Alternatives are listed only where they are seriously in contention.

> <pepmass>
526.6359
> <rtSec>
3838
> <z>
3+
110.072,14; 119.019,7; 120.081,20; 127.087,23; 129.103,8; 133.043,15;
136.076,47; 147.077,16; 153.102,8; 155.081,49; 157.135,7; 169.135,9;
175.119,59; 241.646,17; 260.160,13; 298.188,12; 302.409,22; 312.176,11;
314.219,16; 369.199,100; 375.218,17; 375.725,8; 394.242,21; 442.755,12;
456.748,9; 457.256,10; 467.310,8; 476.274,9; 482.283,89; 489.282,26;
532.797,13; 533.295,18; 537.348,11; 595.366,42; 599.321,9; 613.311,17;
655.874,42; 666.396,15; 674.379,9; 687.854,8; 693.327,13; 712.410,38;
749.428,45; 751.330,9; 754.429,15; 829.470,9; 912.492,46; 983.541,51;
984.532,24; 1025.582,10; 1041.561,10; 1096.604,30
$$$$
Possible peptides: {"(+26.02)-AGLLRPDYALLGHR": "fair"}
Matched peaks:
- 110.072: imm H
- 127.087: a2
- 136.076: imm Y
- 155.081: b2
- 175.119: y1
- 241.646: y4(2+)
- 298.188: y5(2+)
- 312.176: y2
- 369.199: y3
- 375.218: b7(2+)
- 456.748: b8(2+)
- 482.283: y4
- 537.348: b5
- 595.366: y5
- 599.321: y10(2+)
- 655.874: y11(2+)
- 666.396: y6
- 712.410: y12(2+)
- 749.428: b7
- 829.470: y7
- 912.492: b8
- 983.541: b9
- 1041.561: y9
- 1096.604: b10

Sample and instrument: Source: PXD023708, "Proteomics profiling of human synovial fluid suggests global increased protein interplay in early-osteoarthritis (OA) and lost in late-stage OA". The sample analysed here came from Homo sapiens. Conditions of this sample: material: synovial fluid; clinical group: knee osteoarthritis. Digest: trypsin. How were the spectra acquired? On Q Exactive HF-X, using HCD.